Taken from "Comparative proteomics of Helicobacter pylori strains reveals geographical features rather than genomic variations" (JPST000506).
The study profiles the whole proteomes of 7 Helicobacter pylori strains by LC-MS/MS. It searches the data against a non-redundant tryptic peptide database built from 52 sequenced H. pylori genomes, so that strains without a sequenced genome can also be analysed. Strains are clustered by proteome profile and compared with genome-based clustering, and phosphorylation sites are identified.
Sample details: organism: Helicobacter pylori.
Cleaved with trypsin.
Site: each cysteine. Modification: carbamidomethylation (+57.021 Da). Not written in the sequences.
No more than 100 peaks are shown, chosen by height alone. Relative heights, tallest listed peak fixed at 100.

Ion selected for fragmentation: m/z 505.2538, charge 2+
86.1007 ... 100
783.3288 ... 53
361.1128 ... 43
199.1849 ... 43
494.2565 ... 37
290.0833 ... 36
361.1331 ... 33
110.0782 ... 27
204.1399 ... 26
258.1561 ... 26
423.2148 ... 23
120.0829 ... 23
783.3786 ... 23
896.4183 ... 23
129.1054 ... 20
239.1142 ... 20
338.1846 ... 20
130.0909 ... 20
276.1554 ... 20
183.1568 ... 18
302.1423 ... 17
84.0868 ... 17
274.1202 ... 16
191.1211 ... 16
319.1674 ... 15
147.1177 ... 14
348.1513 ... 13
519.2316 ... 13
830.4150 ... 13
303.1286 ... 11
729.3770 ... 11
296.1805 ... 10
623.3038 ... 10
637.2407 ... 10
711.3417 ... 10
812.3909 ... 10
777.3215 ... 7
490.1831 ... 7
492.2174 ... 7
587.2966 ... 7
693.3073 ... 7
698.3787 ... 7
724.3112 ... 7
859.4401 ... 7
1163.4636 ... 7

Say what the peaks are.
276.1554 = y2 +EK; 494.2565 = y4 +AF; 623.3038 = y5 +E; 783.3288 = y6 +C; 896.4183 = y7 +I; 587.2966 = b5; 120.0829 = imm. F

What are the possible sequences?
IICEAFEK
Match confidence: confident, 99%

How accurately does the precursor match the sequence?
Calculated m/z: 505.2548; error: -2.0 ppm.

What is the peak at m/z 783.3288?
Ion: y6. m/z: 783.3288. Corresponds to the last 6 residues (CEAFEK), charge 1+.

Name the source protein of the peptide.
Cytosine-specific methyltransferase (B0X41_02135, A0AB36KI22, Helicobacter pylori), residues 134 to 141.